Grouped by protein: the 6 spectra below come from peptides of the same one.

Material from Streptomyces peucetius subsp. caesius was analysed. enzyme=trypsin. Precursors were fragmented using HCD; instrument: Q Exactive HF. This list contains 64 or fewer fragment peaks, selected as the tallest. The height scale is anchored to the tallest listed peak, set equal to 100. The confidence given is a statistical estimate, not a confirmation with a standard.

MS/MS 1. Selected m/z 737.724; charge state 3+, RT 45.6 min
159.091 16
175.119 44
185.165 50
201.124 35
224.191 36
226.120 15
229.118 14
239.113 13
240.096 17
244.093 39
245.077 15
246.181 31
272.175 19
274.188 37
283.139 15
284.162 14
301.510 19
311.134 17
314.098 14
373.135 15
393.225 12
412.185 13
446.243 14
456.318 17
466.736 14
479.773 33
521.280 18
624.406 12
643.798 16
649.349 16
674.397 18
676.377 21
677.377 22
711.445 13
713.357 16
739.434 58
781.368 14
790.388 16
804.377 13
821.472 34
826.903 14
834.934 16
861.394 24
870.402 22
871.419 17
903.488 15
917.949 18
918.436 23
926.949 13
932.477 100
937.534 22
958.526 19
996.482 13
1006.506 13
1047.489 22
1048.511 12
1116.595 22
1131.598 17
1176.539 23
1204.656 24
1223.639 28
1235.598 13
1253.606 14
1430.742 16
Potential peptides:
  LDGGTVHTGASVSAHFDSLLVK [99%]
Ion assignments:
159.091 16 ?
175.119 44 ?
185.165 50 ?
201.124 35 a2+
224.191 36 ?
226.120 15 ?
229.118 14 b2+
239.113 13 ?
240.096 17 ?
244.093 39 ?
245.077 15 ?
246.181 31 y2+
272.175 19 ?
274.188 37 ?
283.139 15 ?
284.162 14 ?
301.510 19 ?
311.134 17 ?
314.098 14 ?
373.135 15 ?
393.225 12 ?
412.185 13 ?
446.243 14 ?
456.318 17 ?
466.736 14 ?
479.773 33 y8++
521.280 18 ?
624.406 12 ?
643.798 16 ?
649.349 16 ?
674.397 18 y6+
676.377 21 ?
677.377 22 ?
711.445 13 ?
713.357 16 ?
739.434 58 ?
781.368 14 b8+
790.388 16 ?
804.377 13 ?
821.472 34 y7+
826.903 14 b17++
834.934 16 y16++
861.394 24 b18-H2O++
870.402 22 b18++
871.419 17 ?
903.488 15 ?
917.949 18 b19-H2O++
918.436 23 ?
926.949 13 b19++
932.477 100 ?
937.534 22 ?
958.526 19 y8+
996.482 13 b11+
1006.506 13 ?
1047.489 22 ?
1048.511 12 ?
1116.595 22 y10+
1131.598 17 ?
1176.539 23 ?
1204.656 24 ?
1223.639 28 ?
1235.598 13 b14-H2O+
1253.606 14 b14+
1430.742 16 y14+

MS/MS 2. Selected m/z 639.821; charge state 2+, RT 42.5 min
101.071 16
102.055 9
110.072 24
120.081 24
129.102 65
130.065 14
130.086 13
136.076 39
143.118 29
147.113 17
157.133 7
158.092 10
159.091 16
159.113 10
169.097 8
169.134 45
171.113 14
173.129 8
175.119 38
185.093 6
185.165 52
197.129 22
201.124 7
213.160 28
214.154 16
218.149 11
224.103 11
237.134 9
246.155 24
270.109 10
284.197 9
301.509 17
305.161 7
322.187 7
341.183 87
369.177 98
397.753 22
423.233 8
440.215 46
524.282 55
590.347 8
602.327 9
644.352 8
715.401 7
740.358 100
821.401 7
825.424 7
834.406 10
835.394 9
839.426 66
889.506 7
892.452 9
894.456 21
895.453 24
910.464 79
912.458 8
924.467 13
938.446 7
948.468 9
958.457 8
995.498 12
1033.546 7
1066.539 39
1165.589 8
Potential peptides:
  [Gln->pyro-Glu]-QSAVAVTDTTFR [99%]
Ion assignments:
101.071 16 imm(Q)
102.055 9 ?
110.072 24 ?
120.081 24 imm(F)
129.102 65 ?
130.065 14 ?
130.086 13 ?
136.076 39 ?
143.118 29 ?
147.113 17 ?
157.133 7 ?
158.092 10 y1-NH3+
159.091 16 ?
159.113 10 ?
169.097 8 ?
169.134 45 ?
171.113 14 ?
173.129 8 ?
175.119 38 y1+
185.093 6 ?
185.165 52 ?
197.129 22 ?
201.124 7 ?
213.160 28 ?
214.154 16 ?
218.149 11 ?
224.103 11 ?
237.134 9 ?
246.155 24 ?
270.109 10 b3+
284.197 9 ?
301.509 17 ?
305.161 7 y2-NH3+
322.187 7 y2+
341.183 87 a4+
369.177 98 b4+
397.753 22 ?
423.233 8 y3+
440.215 46 b5+
524.282 55 y4+
590.347 8 ?
602.327 9 ?
644.352 8 ?
715.401 7 ?
740.358 100 y6+
821.401 7 ?
825.424 7 ?
834.406 10 ?
835.394 9 ?
839.426 66 y7+
889.506 7 ?
892.452 9 y8-H2O+
894.456 21 ?
895.453 24 ?
910.464 79 y8+
912.458 8 ?
924.467 13 ?
938.446 7 ?
948.468 9 ?
958.457 8 ?
995.498 12 ?
1033.546 7 ?
1066.539 39 ?
1165.589 8 ?

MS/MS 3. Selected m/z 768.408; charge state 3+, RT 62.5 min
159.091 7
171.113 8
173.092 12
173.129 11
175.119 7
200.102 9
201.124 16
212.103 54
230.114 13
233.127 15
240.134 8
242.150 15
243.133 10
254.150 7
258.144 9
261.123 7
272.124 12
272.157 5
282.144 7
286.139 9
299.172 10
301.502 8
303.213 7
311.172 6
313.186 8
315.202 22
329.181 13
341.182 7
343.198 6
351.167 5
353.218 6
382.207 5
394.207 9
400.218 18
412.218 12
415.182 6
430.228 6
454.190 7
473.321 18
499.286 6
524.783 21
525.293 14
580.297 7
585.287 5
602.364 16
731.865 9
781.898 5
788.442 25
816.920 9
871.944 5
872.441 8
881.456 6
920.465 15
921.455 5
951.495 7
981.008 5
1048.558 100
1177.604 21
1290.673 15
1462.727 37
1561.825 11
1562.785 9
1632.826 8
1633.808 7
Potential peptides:
  ATGLSLQAVGDLEPYWEAVRK [99%]
Ion assignments:
159.091 7 imm(W)
171.113 8 int GL
173.092 12 b2+
173.129 11 int LS-CO
175.119 7 ?
200.102 9 int QA
201.124 16 int LS
212.103 54 b3-H2O+
230.114 13 b3+
233.127 15 int PY-CO
240.134 8 int GLS-H2O
242.150 15 int LQ
243.133 10 int LE
254.150 7 ?
258.144 9 int GLS
261.123 7 int PY
272.124 12 int VGD
272.157 5 ?
282.144 7 ?
286.139 9 int GDL
299.172 10 int QAV
301.502 8 ?
303.213 7 y2+
311.172 6 int SLQ-H2O
313.186 8 int LQA
315.202 22 a4+
329.181 13 int SLQ
341.182 7 ?
343.198 6 b4+
351.167 5 ?
353.218 6 ?
382.207 5 ?
394.207 9 ?
400.218 18 int SLQA
412.218 12 b5-H2O+
415.182 6 int GDLE
430.228 6 b5+
454.190 7 ?
473.321 18 y4+
499.286 6 ?
524.783 21 y8++
525.293 14 ?
580.297 7 y9-H2O++
585.287 5 ?
602.364 16 y5+
731.865 9 y12++
781.898 5 ?
788.442 25 y6+
816.920 9 y14++
871.944 5 y15-H2O++
872.441 8 y15-NH3++
881.456 6 b10-NH3+
920.465 15 ?
921.455 5 ?
951.495 7 y7+
981.008 5 y17++
1048.558 100 y8+
1177.604 21 y9+
1290.673 15 y10+
1462.727 37 y12+
1561.825 11 y13+
1562.785 9 ?
1632.826 8 y14+
1633.808 7 ?

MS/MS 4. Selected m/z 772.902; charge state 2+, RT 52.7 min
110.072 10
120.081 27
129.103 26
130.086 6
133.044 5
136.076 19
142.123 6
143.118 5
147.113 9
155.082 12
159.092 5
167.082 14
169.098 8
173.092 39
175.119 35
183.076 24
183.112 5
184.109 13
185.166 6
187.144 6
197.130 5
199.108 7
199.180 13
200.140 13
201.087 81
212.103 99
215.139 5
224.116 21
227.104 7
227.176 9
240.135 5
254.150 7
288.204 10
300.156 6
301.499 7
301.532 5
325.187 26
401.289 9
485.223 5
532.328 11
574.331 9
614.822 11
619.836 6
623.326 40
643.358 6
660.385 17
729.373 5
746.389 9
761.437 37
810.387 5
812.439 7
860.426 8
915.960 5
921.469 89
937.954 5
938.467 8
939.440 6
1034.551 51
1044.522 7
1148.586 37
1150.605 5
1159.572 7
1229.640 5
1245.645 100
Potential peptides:
  EAVPNIC[Carbamidomethyl]TQMLLR [99%]
Ion assignments:
110.072 10 ?
120.081 27 ?
129.103 26 ?
130.086 6 ?
133.044 5 imm(C(cam))
136.076 19 ?
142.123 6 ?
143.118 5 ?
147.113 9 ?
155.082 12 ?
159.092 5 ?
167.082 14 ?
169.098 8 ?
173.092 39 a2+
175.119 35 y1+
183.076 24 b2-H2O+
183.112 5 ?
184.109 13 int PN-CO
185.166 6 ?
187.144 6 ?
197.130 5 int VP
199.108 7 ?
199.180 13 int LL-CO
200.140 13 ?
201.087 81 b2+
212.103 99 int PN
215.139 5 ?
224.116 21 ?
227.104 7 ?
227.176 9 int LL
240.135 5 ?
254.150 7 ?
288.204 10 y2+
300.156 6 b3+
301.499 7 ?
301.532 5 ?
325.187 26 int PNI
401.289 9 y3+
485.223 5 ?
532.328 11 y4+
574.331 9 ?
614.822 11 ?
619.836 6 ?
623.326 40 y10++
643.358 6 y5-NH3+
660.385 17 y5+
729.373 5 ?
746.389 9 ?
761.437 37 y6+
810.387 5 ?
812.439 7 ?
860.426 8 ?
915.960 5 ?
921.469 89 y7+
937.954 5 ?
938.467 8 ?
939.440 6 ?
1034.551 51 y8+
1044.522 7 ?
1148.586 37 y9+
1150.605 5 ?
1159.572 7 ?
1229.640 5 ?
1245.645 100 y10+

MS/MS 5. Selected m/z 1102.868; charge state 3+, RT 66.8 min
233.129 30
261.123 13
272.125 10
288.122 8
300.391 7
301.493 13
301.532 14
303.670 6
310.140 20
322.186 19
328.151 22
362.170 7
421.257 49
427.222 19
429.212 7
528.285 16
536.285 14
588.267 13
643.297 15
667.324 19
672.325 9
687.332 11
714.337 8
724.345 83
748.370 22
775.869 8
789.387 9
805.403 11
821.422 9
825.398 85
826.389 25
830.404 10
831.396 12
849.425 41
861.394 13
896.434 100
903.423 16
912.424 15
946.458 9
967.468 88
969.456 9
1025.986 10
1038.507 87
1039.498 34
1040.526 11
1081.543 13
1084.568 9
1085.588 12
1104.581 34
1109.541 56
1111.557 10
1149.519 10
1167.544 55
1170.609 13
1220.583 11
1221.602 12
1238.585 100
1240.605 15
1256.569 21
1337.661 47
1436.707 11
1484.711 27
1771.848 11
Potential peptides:
  GRNTVGYTPYPTEVTDAFVAEAAATGMDVFR [99%]
Ion assignments:
233.129 30 int PY-CO
261.123 13 int PY
272.125 10 int AEA
288.122 8 int TDA
300.391 7 ?
301.493 13 ?
301.532 14 ?
303.670 6 ?
310.140 20 int PTE-H2O
322.186 19 y2+
328.151 22 int PTE
362.170 7 int YTP
421.257 49 y3+
427.222 19 int PTEV
429.212 7 b4+
528.285 16 b5+
536.285 14 y4+
588.267 13 int PYPTE
643.297 15 int PTEVTD
667.324 19 y5+
672.325 9 ?
687.332 11 int PYPTEV
714.337 8 ?
724.345 83 y6+
748.370 22 b7+
775.869 8 ?
789.387 9 ?
805.403 11 ?
821.422 9 a8+
825.398 85 y7+
826.389 25 ?
830.404 10 ?
831.396 12 b8-H2O+
849.425 41 b8+
861.394 13 ?
896.434 100 y8+
903.423 16 b17-NH3++
912.424 15 ?
946.458 9 b9+
967.468 88 y9+
969.456 9 ?
1025.986 10 b19-H2O++
1038.507 87 y10+
1039.498 34 ?
1040.526 11 ?
1081.543 13 a10+
1084.568 9 ?
1085.588 12 ?
1104.581 34 ?
1109.541 56 b10+
1111.557 10 ?
1149.519 10 y11-H2O+
1167.544 55 y11+
1170.609 13 ?
1220.583 11 y12-H2O+
1221.602 12 ?
1238.585 100 y12+
1240.605 15 ?
1256.569 21 ?
1337.661 47 y13+
1436.707 11 b13+
1484.711 27 y14+
1771.848 11 y17+

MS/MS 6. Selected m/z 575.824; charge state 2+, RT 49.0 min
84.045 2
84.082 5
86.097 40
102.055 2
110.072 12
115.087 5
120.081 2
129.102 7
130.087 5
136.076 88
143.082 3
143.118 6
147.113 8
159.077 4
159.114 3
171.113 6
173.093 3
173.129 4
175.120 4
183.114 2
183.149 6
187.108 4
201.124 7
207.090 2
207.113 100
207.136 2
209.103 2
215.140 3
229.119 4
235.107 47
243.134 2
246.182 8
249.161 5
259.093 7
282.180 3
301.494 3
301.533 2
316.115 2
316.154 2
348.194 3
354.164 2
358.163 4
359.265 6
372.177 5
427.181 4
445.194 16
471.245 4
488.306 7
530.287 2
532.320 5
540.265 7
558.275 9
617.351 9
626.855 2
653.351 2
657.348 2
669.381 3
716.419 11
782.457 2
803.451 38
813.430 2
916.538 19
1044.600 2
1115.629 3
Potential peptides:
  AYLSVEEIVK [99%]
Ion assignments:
84.045 2 imm(E-H2O)
84.082 5 imm(K-NH3)
86.097 40 imm(L/I)
102.055 2 imm(E)
110.072 12 ?
115.087 5 ?
120.081 2 ?
129.102 7 y1-H2O+
130.087 5 y1-NH3+
136.076 88 imm(Y)
143.082 3 ?
143.118 6 ?
147.113 8 y1+
159.077 4 ?
159.114 3 int SV-CO
171.113 6 ?
173.093 3 ?
173.129 4 int LS-CO
175.120 4 ?
183.114 2 int LS-H2O
183.149 6 ?
187.108 4 int SV
201.124 7 int LS
207.090 2 ?
207.113 100 a2+
207.136 2 ?
209.103 2 ?
215.140 3 int EI-CO
229.119 4 int VE
235.107 47 b2+
243.134 2 int EI
246.182 8 y2+
249.161 5 ?
259.093 7 int EE
282.180 3 ?
301.494 3 ?
301.533 2 ?
316.115 2 ?
316.154 2 ?
348.194 3 b3+
354.164 2 int EEI-H2O
358.163 4 int VEE
359.265 6 y3+
372.177 5 int EEI
427.181 4 ?
445.194 16 int SVEE
471.245 4 int VEEI
488.306 7 y4+
530.287 2 ?
532.320 5 ?
540.265 7 ?
558.275 9 ?
617.351 9 y5+
626.855 2 ?
653.351 2 ?
657.348 2 ?
669.381 3 ?
716.419 11 y6+
782.457 2 ?
803.451 38 y7+
813.430 2 ?
916.538 19 y8+
1044.600 2 ?
1115.629 3 ?

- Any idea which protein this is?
  Pyruvate carboxylase (OGH68_01335, A0ABY6HZW2).

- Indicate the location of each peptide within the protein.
  AYLSVEEIVK (60-69), LDGGTVHTGASVSAHFDSLLVK (371-392), QSAVAVTDTTFR (522-533), EAVPNICTQMLLR (594-606), GRNTVGYTPYPTEVTDAFVAEAAATGMDVFR (607-637), ATGLSLQAVGDLEPYWEAVRK (785-805).

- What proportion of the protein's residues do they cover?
  The covered part amounts to 109 of 1126 residues (10%).